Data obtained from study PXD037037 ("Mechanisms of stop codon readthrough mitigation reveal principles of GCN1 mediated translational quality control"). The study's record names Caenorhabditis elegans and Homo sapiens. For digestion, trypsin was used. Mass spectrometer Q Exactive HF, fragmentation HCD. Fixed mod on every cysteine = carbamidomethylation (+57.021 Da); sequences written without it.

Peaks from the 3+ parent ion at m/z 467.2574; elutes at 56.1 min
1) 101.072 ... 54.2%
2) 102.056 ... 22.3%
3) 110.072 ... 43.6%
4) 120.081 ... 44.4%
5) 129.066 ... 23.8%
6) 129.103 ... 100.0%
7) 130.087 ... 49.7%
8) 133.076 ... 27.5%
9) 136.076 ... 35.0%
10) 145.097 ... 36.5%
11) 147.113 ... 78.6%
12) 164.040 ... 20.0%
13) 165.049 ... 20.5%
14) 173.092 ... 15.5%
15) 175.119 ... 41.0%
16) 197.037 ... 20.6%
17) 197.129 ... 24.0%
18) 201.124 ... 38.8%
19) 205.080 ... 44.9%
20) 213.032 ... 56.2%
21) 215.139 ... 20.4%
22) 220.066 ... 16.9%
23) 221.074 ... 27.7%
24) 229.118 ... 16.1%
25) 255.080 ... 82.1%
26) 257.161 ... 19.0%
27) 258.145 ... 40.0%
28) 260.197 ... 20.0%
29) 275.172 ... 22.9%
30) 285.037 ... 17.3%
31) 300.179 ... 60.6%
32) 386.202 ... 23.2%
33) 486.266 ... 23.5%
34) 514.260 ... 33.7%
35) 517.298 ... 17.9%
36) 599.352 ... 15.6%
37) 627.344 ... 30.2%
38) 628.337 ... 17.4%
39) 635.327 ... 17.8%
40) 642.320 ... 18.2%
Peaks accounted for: 147.11 is y1+ | 275.17 is y2+ | 517.30 is y4+ | 229.12 is b2+ | 514.26 is b4+ | 627.34 is b5+ | 129.10 is y1-H2O+ | 130.09 is y1-NH3+ | 257.16 is y2-H2O+ | 258.15 is y2-NH3+ | 386.20 is y3-H2O+ | 635.33 is y10-NH3++ | 201.12 is a2+ | 486.27 is a4+ | 599.35 is a5+ | 101.07 is imm. Q | 102.06 is imm. E
Rank 1: LDREIQQLEQK (0.99)
PTMs: none | Chemical formula: C59H102N18O21 | Mass error: +2.6 ppm | Share of listed intensity explained: 45% | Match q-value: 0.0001 | From protein: Charged multivesicular body protein 7 (chmp-7, Q22718) | Organism: Caenorhabditis elegans | Neutral mass: 1398.750 Da | Order not fixed by the main ion series: L1-D2, R3-E4, L8-E9